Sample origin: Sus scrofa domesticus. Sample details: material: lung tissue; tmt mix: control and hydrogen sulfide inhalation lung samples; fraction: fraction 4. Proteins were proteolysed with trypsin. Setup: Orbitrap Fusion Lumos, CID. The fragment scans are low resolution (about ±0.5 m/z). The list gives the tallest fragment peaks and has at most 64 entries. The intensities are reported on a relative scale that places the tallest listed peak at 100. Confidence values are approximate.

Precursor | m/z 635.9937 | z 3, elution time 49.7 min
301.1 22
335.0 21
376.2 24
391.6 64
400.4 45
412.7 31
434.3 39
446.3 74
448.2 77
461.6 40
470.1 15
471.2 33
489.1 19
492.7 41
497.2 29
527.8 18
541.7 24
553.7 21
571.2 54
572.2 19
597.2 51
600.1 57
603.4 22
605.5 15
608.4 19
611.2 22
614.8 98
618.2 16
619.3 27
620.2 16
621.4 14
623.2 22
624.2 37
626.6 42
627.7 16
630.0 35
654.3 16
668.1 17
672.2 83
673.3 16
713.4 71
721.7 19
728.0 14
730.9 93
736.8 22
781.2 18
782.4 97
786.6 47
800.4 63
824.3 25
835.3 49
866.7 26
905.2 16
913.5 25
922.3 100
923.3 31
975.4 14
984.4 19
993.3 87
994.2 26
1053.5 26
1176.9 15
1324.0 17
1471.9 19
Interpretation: (tmt)-TDPGLSIASYTHVC(cam)R (very strong)
Modifications: a TMT 6/10/11-plex tag on the N-terminus and carbamidomethylation on C14; Theoretical neutral mass: 1904.9617 Da; Mass error: -1.3 ppm; Backbone bonds with an ion: 12 of 14; Measured neutral mass: 1904.959 Da; Stretches of unproven order: T1-D2, P3-G4
Ions assigned: 335.0 is y2+; 434.3 is y3+; 446.3 is b2+; 448.2 is b7-H2O++; 461.6 is y7++; 492.7 is b8++; 497.2 is y8++; 553.7 is y9++; 571.2 is y4+; 572.2 is y4+ isotope; 597.2 is y10++; 600.1 is b4+; 618.2 is b10++; 630.0 is precursor-H2O+++; 654.3 is y5-H2O+ or y11++; 668.1 is b11++; 672.2 is y5+; 673.3 is y5+ isotope; 713.4 is b5+; 721.7 is y13-H2O++; 728.0 is b12-H2O++; 730.9 is y13++; 736.8 is b12++; 786.6 is b13++; 800.4 is b6+; 835.3 is y6+; 866.7 is b14++; 913.5 is b7+; 922.3 is y7+; 923.3 is y7+ isotope; 984.4 is b8+; 993.3 is y8+; 994.2 is y8+ isotope; 1053.5 is b9-H2O+